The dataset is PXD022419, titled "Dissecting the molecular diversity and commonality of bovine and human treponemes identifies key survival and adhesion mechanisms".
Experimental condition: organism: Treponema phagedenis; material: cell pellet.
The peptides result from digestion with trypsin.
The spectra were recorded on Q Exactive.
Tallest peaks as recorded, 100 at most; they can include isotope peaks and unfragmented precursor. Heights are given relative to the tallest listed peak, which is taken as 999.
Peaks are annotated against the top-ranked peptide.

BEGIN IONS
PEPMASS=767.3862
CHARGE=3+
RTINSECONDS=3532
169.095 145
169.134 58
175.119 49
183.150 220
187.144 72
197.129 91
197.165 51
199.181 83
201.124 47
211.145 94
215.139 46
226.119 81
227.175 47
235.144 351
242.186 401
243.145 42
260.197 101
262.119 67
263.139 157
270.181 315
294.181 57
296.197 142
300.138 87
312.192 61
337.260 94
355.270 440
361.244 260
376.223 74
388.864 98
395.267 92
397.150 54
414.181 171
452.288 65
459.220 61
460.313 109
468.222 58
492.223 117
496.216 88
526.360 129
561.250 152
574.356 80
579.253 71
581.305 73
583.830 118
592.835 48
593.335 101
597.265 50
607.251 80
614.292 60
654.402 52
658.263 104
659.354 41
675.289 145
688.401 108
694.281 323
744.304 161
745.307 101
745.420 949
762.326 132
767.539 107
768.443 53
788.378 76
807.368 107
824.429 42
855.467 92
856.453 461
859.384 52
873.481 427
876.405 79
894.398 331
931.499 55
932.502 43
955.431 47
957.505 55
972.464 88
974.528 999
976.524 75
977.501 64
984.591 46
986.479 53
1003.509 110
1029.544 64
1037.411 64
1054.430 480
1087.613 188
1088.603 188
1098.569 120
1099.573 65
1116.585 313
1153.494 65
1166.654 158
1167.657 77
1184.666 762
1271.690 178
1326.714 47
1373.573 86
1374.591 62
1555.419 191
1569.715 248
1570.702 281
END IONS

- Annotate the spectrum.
  175.119 y(1) +R; 492.223 y(4) +EMG; 607.251 y(5) +D; 694.281 y(6) +S; 807.368 y(7) +L; 894.398 y(8) +S; 1054.430 y(9) +C(cam); 1153.494 y(10) +V; 1373.573 y(12) +GY; 1569.715 y(14) +PV; 263.139 b(2) +YV; 376.223 b(3) +L; 984.591 b(9); 1037.411 y(9)-NH3; 235.144 a(2)

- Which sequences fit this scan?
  {"YVLLNKPVGYVC(cam)SLSDEMGR": "99%"}
Further peaks fit a co-eluting peptide: IKIPAMNFNSPLTQGNNVTIK (3+), giving 242.186 b(2); 260.197 y(2); 355.270 b(3); 361.244 y(3); 460.313 y(4); 574.356 y(5); 654.402 b(6); 688.401 y(6); 745.420 y(7); 768.443 b(7); 873.481 y(8); 974.528 y(9); 1087.613 y(10); 1116.585 b(10); 1184.666 y(11); 1271.690 y(12)